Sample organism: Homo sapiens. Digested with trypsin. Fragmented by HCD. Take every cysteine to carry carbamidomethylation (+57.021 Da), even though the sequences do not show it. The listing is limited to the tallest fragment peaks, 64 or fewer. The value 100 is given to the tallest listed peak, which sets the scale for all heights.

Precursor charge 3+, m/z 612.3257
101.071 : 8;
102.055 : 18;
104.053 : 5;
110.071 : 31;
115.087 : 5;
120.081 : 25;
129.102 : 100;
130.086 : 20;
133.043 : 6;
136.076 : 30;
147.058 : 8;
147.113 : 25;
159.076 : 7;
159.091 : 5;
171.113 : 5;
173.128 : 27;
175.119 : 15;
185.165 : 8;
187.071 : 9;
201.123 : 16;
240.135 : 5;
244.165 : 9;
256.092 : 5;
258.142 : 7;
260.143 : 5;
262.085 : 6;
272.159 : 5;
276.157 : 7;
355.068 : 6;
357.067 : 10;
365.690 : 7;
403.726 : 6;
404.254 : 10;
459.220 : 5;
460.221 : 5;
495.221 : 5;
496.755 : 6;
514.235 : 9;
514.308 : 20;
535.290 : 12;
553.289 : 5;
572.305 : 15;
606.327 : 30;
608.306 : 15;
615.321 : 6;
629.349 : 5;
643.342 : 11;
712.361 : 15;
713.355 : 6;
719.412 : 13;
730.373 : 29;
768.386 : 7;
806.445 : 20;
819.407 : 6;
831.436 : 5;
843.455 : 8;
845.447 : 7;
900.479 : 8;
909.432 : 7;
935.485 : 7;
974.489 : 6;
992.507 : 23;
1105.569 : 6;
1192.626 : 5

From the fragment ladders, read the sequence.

Taking the precursor at m/z 612.3257 with its charge of 3+, we get a neutral mass of 1833.955 Da.

y series from the C-terminal end, starting value H2O + H+ (19.018):
y1 147.113: +128.095 = K
y2 276.157: +129.044 = E
y3 404.254: +128.097 = K
y4 535.290: +131.036 = M
y5 606.327: +71.037 = A
y6 719.412: +113.085 = L/I
y7 806.445: +87.033 = S
y8 935.485: +129.040 = E
y9 992.507: +57.022 = G
y11 1192.626: +200.119 = a gap that may be L/I + S, or T + V (this step gives no order)
Beyond the last y ion, up to the whole peptide (MH+): 642.34 = a gap of unknown composition

b series, reading in from the N-terminus, initial value a proton (1.007):
b(n) 459.220: +458.213 = a gap of unknown composition
b(n) 572.305: +113.085 = L/I
b(n) 643.342: +71.037 = A
b(n) 730.373: +87.031 = S
b(n) 843.455: +113.082 = L/I
b(n) 900.479: +57.024 = G

From these steps alone: <gap 458.213>LASLGESLAMKEK. Leu and Ile weigh the same, so both are written L.

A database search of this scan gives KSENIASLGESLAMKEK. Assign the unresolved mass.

458.213: KSEN, 458.213 by calculation
Total: 1833.951 Da calculated, 1833.955 Da from the precursor.

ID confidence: high, 99%
Ion assignments: 147.113 y1+, 276.157 y2+, 404.254 y3+, 535.290 y4+, 606.327 y5+, 719.412 y6+, 806.445 y7+, 403.726 y7++, 935.485 y8+, 992.507 y9+, 496.755 y9++, 1192.626 y11+, 459.220 b4+, 572.305 b5+, 643.342 b6+, 730.373 b7+, 365.690 b7++, 843.455 b8+, 900.479 b9+, 615.321 b12++, 129.102 y1-H2O+, 130.086 y1-NH3+, 258.142 y2-H2O+, 974.489 y9-H2O+, 712.361 b7-H2O+, 713.355 b7-NH3+, 159.076 AS internal, 171.113 LG internal, 173.128 SL-CO internal, 187.071 GE internal, 201.123 SL internal, 260.143 MK internal, 272.159 IAS internal, 460.221 AMKE internal, 102.055 imm(E), 104.053 imm(M)